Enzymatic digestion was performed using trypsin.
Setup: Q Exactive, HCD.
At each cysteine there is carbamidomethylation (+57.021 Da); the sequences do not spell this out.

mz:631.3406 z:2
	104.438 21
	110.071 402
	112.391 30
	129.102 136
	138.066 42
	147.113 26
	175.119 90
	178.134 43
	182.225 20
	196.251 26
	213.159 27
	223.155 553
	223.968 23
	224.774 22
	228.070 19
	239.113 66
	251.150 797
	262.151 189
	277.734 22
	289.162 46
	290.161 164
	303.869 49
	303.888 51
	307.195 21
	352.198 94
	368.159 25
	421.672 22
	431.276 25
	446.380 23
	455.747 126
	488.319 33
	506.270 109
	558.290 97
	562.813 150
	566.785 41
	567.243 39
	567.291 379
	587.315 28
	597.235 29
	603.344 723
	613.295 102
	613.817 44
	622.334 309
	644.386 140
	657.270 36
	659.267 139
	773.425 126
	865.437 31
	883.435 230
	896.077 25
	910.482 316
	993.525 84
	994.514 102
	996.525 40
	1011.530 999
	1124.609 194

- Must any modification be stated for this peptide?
  Nope.

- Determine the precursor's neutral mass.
  Take the m/z, subtract 1.00728, multiply what remains by 2, and you get 1260.667 Da.

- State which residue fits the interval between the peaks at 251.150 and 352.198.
  The residue matching the gap of 101.048 is threonine (T), residue mass 101.048.

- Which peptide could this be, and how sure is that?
  HLTHENVQRK 0.99

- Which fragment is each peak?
  1011.53 y8; 251.15 b2; 223.16 a2; 110.07 imm. H; 910.48 y7; 622.33 prec-H2O²⁺; 1124.61 y9; 562.81 y9²⁺; 644.39 y5; 129.10 y1-H2O; 773.43 y6; 455.75 y7²⁺; 506.27 y8²⁺; 994.51 y8-NH3; 558.29 b9²⁺; 352.20 b3; 993.53 y8-H2O; 239.11 internal TH; 147.11 y1; 368.16 internal THE; 431.28 y3

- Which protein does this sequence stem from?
  Splicing factor 3A subunit 3 (SF3A3, Q12874), residues 339 to 348.

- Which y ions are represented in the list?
  y1, y3, y5, y6, y7, y8 and y9.

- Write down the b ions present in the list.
  b2, b3 and b9.

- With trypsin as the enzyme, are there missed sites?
  1, on the C-terminal side of R9.